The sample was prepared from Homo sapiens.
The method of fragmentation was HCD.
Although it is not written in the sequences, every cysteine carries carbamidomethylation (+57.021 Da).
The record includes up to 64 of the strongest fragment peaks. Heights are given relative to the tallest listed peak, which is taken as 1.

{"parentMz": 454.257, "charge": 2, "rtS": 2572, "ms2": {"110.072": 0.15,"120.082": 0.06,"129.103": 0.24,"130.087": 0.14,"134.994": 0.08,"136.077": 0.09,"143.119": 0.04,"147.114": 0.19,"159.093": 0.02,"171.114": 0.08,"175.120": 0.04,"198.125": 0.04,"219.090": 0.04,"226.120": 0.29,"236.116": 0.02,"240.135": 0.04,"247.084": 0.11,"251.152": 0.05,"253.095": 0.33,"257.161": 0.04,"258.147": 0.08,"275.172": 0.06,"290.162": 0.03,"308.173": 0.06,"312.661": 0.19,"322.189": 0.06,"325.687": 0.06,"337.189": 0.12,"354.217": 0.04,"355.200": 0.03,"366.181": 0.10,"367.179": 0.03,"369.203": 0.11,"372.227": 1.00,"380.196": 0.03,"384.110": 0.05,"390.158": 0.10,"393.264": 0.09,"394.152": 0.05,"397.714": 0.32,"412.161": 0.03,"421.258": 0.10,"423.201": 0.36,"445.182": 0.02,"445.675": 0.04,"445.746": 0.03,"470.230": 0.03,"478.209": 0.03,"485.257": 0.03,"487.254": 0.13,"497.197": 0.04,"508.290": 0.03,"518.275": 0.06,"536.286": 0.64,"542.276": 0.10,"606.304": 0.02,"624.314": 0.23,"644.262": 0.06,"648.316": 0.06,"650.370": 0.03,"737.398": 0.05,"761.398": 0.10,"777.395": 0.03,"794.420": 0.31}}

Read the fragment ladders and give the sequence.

Precursor neutral mass is 906.499 Da (m/z 454.257, charge state 2+).

y ladder (C-terminus first), start = water + proton (19.018):
y1 147.114: +128.096 = K
y2 275.172: +128.058 = Q
y3 372.227: +97.055 = P
y4 487.254: +115.027 = D
y5 624.314: +137.060 = H
y6 737.398: +113.084 = L/I
y7 794.420: +57.022 = G
Going from the last y ion to the whole peptide (MH+): 113.09 = L/I

b series, read from the N-terminus, starting from a proton (1.007):
b2 171.114: +170.107 = a gap (could be A + V, or G + L/I, in either order)
b4 421.258: +250.144 = a gap (could be H + L/I, in either order)
b5 536.286: +115.028 = D
b7 761.398: +225.112 = a gap (could be P + Q, in either order)
Difference between MH+ less water and the last b ion: 128.10 = K

The peptide matched here is IGLHDPQK; its mass is calculated as 906.492 Da. The masses do not tell L from I, so that choice is not read from the ladders.

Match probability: 99%
Annotation: 372.227 is y3, 536.286 is b5, 423.201 is internal GLHD, 253.095 is internal HD, 397.714 is y7++, 794.420 is y7, 226.120 is internal PQ, 129.103 is y1-H2O, 624.314 is y5, 147.114 is y1, 312.661 is y5++, 110.072 is imm. H, 130.087 is y1-NH3, 487.254 is y4, 369.203 is y6++, 421.258 is b4, 761.398 is b7, 366.181 is internal LHD, 393.264 is a4, 258.147 is y2-NH3, 171.114 is b2, 308.173 is internal GLH, 518.275 is b5-H2O, 275.172 is y2, 737.398 is y6, 251.152 is internal LH, 143.119 is a2, 354.217 is y3-H2O, 257.161 is y2-H2O, 198.125 is internal PQ-CO, 478.209 is internal HDPQ, 355.200 is y3-NH3, 777.395 is y7-NH3, 508.290 is a5, 445.746 is precursor-NH3++, 470.230 is y4-NH3, 606.304 is y5-H2O